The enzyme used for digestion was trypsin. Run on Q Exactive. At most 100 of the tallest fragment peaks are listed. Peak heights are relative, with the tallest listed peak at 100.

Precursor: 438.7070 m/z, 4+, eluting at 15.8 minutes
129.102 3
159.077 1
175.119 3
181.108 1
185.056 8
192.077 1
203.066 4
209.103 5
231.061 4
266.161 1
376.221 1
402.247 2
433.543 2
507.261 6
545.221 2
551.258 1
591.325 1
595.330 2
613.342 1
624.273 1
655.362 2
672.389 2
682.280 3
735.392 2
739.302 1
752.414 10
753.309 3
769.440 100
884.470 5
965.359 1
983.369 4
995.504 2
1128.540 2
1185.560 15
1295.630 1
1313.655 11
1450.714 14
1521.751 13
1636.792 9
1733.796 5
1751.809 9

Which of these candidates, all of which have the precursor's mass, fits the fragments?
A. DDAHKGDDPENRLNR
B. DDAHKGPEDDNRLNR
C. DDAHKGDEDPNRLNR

C fits best. Matched ions (b and y): 13 for A, 11 for B and 16 for C.

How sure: 99%
Fragment ions:
| m/z | ion |
|---|---|
| 769.440 | y6 |
| 1185.560 | y10 |
| 1450.714 | y12 |
| 1521.751 | y13 |
| 1313.655 | y11 |
| 752.414 | y6-17 |
| 1751.809 | precursor |
| 1636.792 | y14 |
| 507.261 | y8(2+) |
| 884.470 | y7 |
| 209.103 | internal-AH |
| 231.061 | b2 |
| 203.066 | a2 |
| 983.369 | b9 |
| 175.119 | y1 |
| 655.362 | y5-17 |
| 1128.540 | y9 |
| 995.504 | y8-18 |
| 672.389 | y5 |
| 595.330 | internal-PNRLN |
| 402.247 | y3 |
| 624.273 | b6 |
| 266.161 | internal-HK |
| 739.302 | b7 |
| 965.359 | b9-18 |
| 181.108 | internal-AH-28 |